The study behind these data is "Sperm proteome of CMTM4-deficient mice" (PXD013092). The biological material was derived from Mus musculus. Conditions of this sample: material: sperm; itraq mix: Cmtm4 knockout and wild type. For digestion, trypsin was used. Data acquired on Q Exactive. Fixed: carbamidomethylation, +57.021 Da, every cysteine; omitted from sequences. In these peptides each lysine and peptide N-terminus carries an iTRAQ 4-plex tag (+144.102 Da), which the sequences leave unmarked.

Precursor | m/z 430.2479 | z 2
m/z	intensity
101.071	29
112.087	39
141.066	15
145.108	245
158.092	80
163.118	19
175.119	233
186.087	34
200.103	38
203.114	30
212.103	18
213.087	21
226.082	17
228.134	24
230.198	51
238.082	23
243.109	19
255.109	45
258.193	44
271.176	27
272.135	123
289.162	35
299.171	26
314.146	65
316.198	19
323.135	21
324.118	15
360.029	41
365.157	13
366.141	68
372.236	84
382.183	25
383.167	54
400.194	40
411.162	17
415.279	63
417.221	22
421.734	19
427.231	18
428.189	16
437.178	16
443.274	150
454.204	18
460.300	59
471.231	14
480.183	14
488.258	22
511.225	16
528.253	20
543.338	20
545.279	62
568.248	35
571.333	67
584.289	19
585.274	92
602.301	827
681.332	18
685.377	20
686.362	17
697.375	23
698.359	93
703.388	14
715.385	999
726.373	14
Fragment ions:
immonium Q 101.071
immonium R-NH3 112.087
intact tag 145.108
y1-NH3 158.092
y1 175.119
internal GGA 186.087
internal AQ 200.103
a1 230.198
internal QN 243.109
b1 258.193
y2-NH3 272.135
y2 289.162
internal AQN 314.146
b3 372.236
y3-NH3 400.194
a4 415.279
y3 417.221
precursor-NH3²⁺ 421.734
b4 443.274
y4-NH3 471.231
y4 488.258
y5-NH3 528.253
a5 543.338
y5 545.279
b5 571.333
y6-NH3 585.274
y6 602.301
b6 685.377
Peptide call: IGGAQNR (confidence 99%)
Molecular formula: C32[13C]3H62N13[15N]O11 | Monoisotopic mass: 858.4793 Da | Backbone bonds with an ion: 6 of 6 | Source protein: Macrophage migration inhibitory factor (Mif, P34884) | Position in protein: 68-74 | Protein's organism: Mus musculus